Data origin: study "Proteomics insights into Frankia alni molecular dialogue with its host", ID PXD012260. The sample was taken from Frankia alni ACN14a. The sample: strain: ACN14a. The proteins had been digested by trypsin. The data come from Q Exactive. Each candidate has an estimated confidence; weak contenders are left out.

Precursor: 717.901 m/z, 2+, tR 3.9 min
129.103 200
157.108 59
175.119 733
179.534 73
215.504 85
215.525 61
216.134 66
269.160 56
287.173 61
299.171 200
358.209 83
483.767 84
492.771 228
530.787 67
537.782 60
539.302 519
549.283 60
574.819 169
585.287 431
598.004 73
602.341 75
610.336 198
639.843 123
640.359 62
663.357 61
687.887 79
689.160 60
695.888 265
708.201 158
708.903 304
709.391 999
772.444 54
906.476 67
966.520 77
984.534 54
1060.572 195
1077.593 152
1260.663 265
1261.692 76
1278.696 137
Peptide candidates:
1) SKAAPAHTAAPTRR (confidence 0.90)
Modifications: none | Molecular formula: C60H103N23O18 | Share of listed intensity explained: 56% | Cleavages seen: 6 of 13 | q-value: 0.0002 | Protein match: Non-homologous end joining protein Ku (ku, Q0RCZ8) | Position in protein: 355-368 | Neutral mass: 1433.787 Da | Order not fixed by the main ion series: S1-K2, P5-H7, T8-A10, P11-R13
Fragment assignments: 157.11: y1-H2O, 175.12: y1, 216.13: b2, 269.16: b3-H2O, 287.17: b3, 358.21: b4, 530.79: y10-NH3++, 539.30: y10++, 574.82: y11++, 610.34: y12++, 663.36: b7, 708.90: prec-H2O++, 709.39: prec-NH3++, 772.44: y7, 906.48: b10, 1060.57: y10-NH3, 1077.59: y10